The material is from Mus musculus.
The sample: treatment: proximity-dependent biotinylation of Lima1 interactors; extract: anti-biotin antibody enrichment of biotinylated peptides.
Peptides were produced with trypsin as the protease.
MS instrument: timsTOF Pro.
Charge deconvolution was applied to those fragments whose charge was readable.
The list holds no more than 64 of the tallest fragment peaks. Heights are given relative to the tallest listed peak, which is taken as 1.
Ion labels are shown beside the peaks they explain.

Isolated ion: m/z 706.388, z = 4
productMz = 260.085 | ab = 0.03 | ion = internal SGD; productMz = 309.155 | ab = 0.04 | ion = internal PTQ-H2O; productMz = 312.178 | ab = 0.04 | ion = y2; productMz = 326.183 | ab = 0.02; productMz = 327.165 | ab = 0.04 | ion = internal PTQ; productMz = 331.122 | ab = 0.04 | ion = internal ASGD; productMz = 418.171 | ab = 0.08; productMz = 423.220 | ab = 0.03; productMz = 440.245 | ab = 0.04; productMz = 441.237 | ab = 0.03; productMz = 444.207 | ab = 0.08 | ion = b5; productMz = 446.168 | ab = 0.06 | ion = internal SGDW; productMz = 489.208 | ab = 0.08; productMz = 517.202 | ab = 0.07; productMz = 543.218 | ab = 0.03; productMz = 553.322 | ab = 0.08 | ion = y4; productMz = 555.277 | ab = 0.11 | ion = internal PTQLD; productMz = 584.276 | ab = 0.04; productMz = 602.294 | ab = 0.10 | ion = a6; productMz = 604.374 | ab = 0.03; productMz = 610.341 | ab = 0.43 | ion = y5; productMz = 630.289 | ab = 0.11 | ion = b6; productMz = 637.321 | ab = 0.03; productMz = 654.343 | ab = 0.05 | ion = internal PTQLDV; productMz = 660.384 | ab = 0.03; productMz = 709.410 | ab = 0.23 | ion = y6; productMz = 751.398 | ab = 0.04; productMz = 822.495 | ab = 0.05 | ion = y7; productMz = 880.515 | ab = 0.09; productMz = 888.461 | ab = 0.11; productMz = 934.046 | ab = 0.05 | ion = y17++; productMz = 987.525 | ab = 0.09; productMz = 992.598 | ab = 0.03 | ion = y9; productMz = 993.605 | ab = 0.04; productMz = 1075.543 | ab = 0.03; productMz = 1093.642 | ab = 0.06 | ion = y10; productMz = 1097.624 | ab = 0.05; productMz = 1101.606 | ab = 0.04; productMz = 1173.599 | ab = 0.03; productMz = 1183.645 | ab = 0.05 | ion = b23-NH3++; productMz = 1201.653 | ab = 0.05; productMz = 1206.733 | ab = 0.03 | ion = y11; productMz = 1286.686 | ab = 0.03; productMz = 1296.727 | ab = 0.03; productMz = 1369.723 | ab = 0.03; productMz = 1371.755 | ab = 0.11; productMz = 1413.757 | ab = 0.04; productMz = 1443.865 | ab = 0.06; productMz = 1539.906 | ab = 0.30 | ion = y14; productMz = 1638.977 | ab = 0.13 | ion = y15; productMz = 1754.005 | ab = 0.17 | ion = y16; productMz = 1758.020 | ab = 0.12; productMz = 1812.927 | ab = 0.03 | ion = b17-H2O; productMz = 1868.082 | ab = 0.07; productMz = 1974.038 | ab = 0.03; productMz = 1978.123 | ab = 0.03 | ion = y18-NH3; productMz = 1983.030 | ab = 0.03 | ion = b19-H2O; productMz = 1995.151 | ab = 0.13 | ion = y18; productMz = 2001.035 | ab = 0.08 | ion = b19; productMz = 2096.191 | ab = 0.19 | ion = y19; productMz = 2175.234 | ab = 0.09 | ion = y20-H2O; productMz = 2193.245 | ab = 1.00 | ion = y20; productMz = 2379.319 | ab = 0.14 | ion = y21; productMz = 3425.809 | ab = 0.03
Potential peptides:
- IASGDWPTQLDVPHVITLGLVGLQHR: near certain, 99%
Mods: none | Elemental formula: C128H204N36O36 | Theoretical neutral mass: 2821.5239 Da | Intensity explained: 71% | Backbone bonds with an ion: 16 of 25 | From protein: Amidophosphoribosyltransferase (Ppat, Q8CIH9) | Neutral mass: 2821.523 Da | Residues whose order the peaks leave open: I1-D5, P13-V15, L18-G19, L23-Q24, H25-R26